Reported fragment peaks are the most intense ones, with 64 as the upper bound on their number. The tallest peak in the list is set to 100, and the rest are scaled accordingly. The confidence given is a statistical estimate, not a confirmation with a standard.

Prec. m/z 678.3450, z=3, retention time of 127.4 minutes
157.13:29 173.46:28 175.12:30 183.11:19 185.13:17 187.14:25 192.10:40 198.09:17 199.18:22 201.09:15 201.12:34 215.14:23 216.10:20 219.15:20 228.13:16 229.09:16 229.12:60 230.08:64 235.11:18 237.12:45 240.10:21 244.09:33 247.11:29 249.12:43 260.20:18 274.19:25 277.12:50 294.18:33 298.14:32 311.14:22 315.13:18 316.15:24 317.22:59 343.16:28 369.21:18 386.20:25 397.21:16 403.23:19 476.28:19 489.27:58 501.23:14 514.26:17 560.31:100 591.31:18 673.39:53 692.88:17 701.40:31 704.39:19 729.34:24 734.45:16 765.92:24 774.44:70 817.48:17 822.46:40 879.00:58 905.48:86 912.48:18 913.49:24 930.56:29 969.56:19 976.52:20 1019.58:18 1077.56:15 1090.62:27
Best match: LDSVENALNTAMTLAGN[Deamidated]GIK (confidence 50%); else LDSVENAINTAMTLAGN[Deamidated]GIK (confidence 50%)
Peaks accounted for for the leading candidate: 201.12 (a2), 229.12 (b2), 230.08 (internal-GN[Deamidated]G), 244.09 (internal-AGN[Deamidated]), 260.20 (y2), 298.14 (b3-H2O), 315.13 (internal-ENA), 316.15 (b3), 317.22 (y3), 343.16 (internal-VEN), 397.21 (b4-H2O), 489.27 (y5), 560.31 (y6), 673.39 (y7), 729.34 (b7), 774.44 (y8), 905.48 (y9), 976.52 (y10), 1077.56 (y11)

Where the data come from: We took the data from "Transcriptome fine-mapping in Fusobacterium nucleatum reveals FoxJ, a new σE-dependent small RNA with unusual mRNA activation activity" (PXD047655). The sample derives from Fusobacterium nucleatum subsp. nucleatum ATCC 23726. Recorded for this sample: strain: ATCC 23726; material: cells; genome: NZ_CP028109.1. The digestion used trypsin. Acquisition details: instrument Orbitrap Fusion, fragmentation HCD.